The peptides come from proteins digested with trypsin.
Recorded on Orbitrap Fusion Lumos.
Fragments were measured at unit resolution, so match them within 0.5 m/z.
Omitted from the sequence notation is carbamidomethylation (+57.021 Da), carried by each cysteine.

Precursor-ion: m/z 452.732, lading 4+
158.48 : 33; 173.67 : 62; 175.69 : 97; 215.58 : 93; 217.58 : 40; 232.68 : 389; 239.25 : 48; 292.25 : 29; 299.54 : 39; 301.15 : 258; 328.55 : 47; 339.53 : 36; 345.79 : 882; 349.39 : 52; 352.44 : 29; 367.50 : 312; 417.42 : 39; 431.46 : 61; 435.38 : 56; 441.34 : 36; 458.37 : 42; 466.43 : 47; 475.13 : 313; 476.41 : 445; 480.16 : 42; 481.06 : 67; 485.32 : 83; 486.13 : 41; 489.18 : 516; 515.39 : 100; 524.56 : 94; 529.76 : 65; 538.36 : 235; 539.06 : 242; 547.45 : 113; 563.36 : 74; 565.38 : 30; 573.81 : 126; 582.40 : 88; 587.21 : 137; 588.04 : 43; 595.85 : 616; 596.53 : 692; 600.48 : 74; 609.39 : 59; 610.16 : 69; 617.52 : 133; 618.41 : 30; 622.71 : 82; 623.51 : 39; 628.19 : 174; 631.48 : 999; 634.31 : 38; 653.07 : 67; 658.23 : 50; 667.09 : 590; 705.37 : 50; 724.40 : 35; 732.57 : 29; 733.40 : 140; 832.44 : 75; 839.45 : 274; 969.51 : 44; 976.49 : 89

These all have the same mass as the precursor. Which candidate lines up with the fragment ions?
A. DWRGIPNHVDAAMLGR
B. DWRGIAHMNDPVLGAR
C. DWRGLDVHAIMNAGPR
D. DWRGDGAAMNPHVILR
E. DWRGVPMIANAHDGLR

A

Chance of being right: 99%
Interpreted peaks: 367.50 y7^2; 476.41 y4; 485.32 y9^2; 489.18 b8^2; 515.39 b4; 538.36 b9^2; 547.45 y5; 587.21 b10-H2O^2 or b10-NH3^2; 595.85 b10^2; 622.71 b11-H2O^2 or b11-NH3^2; 628.19 b5; 631.48 b11^2; 667.09 b12^2; 732.57 b13^2; 733.40 y7; 832.44 y8; 839.45 b7; 969.51 y9; 976.49 b8